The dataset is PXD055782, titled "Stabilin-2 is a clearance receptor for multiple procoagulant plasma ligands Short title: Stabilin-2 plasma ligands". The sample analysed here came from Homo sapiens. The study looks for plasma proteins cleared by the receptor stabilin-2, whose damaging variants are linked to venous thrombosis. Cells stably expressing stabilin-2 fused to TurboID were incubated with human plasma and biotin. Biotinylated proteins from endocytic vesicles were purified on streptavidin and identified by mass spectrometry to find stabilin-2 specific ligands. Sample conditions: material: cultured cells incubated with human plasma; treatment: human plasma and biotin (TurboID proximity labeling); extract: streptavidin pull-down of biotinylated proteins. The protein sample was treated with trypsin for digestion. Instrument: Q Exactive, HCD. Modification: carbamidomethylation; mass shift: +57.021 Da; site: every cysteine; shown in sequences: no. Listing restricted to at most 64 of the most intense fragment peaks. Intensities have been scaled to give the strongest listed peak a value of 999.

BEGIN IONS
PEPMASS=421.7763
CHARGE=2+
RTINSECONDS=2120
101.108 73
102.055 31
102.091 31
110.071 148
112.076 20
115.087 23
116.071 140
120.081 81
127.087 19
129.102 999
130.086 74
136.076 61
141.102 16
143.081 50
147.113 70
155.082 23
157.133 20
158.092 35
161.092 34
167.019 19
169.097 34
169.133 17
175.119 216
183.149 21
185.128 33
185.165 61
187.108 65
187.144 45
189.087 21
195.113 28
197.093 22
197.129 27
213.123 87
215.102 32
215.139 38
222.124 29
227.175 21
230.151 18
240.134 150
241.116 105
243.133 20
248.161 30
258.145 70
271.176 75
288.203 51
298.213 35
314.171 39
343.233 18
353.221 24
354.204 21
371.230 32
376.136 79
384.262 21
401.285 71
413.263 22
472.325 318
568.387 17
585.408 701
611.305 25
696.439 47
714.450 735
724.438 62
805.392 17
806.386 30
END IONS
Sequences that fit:
1. KEIAILR, 99%
Elemental formula: C38H71N11O10
Error: -0.6 ppm
Matched intensity: 56%
Order taken from the database: none
Explained peaks: y1 +R 175.119, y2 +L 288.203, y3 +I 401.285, y4 +A 472.325, y5 +I 585.408, y6 +E 714.450, b2 +KE 258.145, b3 +I 371.230, y1-NH3 158.092, y2-NH3 271.176, y3-NH3 384.262, y5-NH3 568.387, y6-H2O 696.439, b2-H2O 240.134, b2-NH3 241.116, b3-H2O 353.221, b3-NH3 354.204, b4-NH3^2 213.123, a1 101.108, a2 230.151, a3 343.233, precursor-NH3^2 413.263, internal IA-CO 157.133, internal IA 185.128, internal EI-CO 215.139, internal IL 227.175, internal EI 243.133, internal IAI 298.213, internal EIA 314.171, imm. E 102.055